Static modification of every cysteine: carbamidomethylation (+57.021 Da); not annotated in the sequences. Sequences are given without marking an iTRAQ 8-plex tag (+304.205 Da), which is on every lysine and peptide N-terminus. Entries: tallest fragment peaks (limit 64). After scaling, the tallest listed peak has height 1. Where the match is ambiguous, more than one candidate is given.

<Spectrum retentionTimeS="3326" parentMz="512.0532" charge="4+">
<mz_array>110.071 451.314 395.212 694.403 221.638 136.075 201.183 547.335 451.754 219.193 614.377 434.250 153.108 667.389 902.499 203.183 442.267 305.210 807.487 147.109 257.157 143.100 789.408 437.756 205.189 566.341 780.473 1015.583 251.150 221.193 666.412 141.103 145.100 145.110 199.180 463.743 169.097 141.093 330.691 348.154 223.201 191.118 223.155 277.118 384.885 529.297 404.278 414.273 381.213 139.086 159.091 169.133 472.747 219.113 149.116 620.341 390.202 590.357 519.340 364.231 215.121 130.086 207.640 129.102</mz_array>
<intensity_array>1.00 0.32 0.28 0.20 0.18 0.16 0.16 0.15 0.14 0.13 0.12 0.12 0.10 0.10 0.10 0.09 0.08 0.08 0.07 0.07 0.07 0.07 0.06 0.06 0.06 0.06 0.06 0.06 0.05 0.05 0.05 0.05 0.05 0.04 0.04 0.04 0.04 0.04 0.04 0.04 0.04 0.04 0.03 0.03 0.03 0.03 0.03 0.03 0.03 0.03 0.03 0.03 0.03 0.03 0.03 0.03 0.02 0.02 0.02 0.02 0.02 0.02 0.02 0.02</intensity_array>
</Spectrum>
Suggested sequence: HAFEIIHLLTDK - confident, 99%
Calculated mass: 2044.1931 Da | Error: -4.6 ppm | Intensity explained: 55% | Observed mass: 2044.184 Da | Stretches of unproven order: none
Fragment ions: 451.314 [y1], 566.341 [y2], 667.389 [y3], 780.473 [y4], 442.267 [b1], 221.638 [b1²⁺], 257.157 [b2²⁺], 330.691 [b3²⁺], 789.408 [b4], 395.212 [b4²⁺], 902.499 [b5], 451.754 [b5²⁺], 1015.583 [b6], 384.885 [b7³⁺], 414.273 [a1], 191.118 [int. AF-CO], 219.113 [int. AF], 223.155 [int. IH-CO], 251.150 [int. IH], 277.118 [int. FE], 348.154 [int. AFE], 364.231 [int. IIH], 390.202 [int. FEI], 110.071 [immonium H], 305.210 [cleaved tag]

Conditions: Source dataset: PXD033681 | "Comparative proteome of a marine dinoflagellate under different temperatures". Sampled organism(s): Prorocentrum donghaiense. The study asks how temperature changes the proteome of the marine dinoflagellate Prorocentrum donghaiense. Cultures were acclimated semi-continuously at 19, 22, 25 and 28 °C, and two biological replicates per temperature were combined in one iTRAQ 8-plex set that was fractionated before LC-MS/MS. Protease used: trypsin. Run on Q Exactive, fragmented with HCD.